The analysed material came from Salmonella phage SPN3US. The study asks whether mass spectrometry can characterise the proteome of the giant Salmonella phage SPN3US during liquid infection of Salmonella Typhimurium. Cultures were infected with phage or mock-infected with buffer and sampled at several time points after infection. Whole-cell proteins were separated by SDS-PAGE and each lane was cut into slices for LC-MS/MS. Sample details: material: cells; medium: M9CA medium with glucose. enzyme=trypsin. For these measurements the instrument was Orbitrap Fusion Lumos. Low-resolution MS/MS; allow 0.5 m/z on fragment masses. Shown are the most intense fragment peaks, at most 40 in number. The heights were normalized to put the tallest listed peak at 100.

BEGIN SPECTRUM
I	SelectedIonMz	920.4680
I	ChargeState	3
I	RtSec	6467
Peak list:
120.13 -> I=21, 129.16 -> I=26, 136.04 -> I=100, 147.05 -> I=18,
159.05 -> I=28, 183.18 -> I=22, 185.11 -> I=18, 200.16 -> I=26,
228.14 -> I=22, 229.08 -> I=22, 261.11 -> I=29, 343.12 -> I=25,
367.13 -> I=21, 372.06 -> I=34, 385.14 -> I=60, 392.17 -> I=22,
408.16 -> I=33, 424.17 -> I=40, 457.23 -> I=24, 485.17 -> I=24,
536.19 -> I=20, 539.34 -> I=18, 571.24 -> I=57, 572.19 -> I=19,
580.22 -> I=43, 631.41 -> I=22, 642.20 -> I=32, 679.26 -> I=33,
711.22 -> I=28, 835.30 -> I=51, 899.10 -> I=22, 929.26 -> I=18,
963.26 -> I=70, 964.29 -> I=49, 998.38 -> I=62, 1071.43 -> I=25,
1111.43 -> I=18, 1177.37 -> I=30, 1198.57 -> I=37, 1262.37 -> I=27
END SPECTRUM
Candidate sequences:
* LRDLLISMELALEPSDDFNDEPVK, probability 0.90
Modifications: none
Theoretical neutral mass: 2758.3735 Da
Precursor error: +3.1 ppm
Cleavages seen: 7 of 23
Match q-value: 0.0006
Observed mass: 2758.382 Da
Residues whose order the peaks leave open: L1-R2, L4-E9, L10-E13, P14-D16, D17-E21, P22-V23
Ions assigned: 120.13 is immonium F, 136.04 is b2(2+), 147.05 is y1, 229.08 is y2-NH3, 343.12 is y3, 367.13 is b3-H2O, 385.14 is b3, 536.19 is b9(2+), 899.10 is b16(2+), 963.26 is y8, 964.29 is y8 isotope, 1071.43 is b9, 1262.37 is y11